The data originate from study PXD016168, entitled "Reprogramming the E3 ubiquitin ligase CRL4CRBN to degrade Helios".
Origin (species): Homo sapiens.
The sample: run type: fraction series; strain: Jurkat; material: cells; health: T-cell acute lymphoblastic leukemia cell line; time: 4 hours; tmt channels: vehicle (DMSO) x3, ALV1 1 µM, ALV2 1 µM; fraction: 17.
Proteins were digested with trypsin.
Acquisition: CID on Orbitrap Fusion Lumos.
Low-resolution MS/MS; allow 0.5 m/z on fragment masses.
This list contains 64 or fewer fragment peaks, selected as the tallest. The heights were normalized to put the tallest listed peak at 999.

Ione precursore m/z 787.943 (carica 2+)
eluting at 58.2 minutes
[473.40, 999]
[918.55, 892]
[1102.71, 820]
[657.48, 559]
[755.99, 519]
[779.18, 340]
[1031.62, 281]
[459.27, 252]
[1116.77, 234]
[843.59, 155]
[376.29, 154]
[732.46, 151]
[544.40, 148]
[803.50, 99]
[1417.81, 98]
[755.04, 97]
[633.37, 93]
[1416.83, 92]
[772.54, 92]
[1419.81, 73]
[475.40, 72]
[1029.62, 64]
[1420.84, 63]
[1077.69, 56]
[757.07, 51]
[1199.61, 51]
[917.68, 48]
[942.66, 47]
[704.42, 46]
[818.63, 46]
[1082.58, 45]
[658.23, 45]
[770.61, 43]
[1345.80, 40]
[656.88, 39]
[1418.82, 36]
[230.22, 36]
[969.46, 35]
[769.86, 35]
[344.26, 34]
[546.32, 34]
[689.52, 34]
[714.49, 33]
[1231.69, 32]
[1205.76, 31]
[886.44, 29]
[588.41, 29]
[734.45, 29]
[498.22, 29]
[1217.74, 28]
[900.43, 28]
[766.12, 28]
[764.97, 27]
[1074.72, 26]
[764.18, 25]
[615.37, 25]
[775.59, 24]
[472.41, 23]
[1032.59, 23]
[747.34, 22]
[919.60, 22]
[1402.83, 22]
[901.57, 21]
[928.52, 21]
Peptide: (tmt)-NDSSVADLAPK(tmt)
Probability correct: 0.99
Formula: C62[13C]8H117N15[15N]2O23
Calculated monoisotopic mass: 1573.8717 Da
Species: Homo sapiens
Order not fixed by the main ion series: none
Fragment matches: 344.26 -> b(1), 376.29 -> y(1), 459.27 -> b(2), 473.40 -> y(2), 544.40 -> y(3), 546.32 -> b(3), 615.37 -> b(4)-H2O, 633.37 -> b(4), 657.48 -> y(4), 704.42 -> a(5), 714.49 -> b(5)-H2O, 732.46 -> b(5), 772.54 -> y(5), 779.18 -> precursor-H2O^2+, 803.50 -> b(6), 843.59 -> y(6), 900.43 -> b(7)-H2O, 918.55 -> b(7), 919.60 -> b(7) iso1, 942.66 -> y(7), 1029.62 -> y(8), 1031.62 -> b(8), 1032.59 -> b(8) iso1, 1074.72 -> a(9), 1102.71 -> b(9), 1116.77 -> y(9), 1199.61 -> b(10), 1231.69 -> y(10)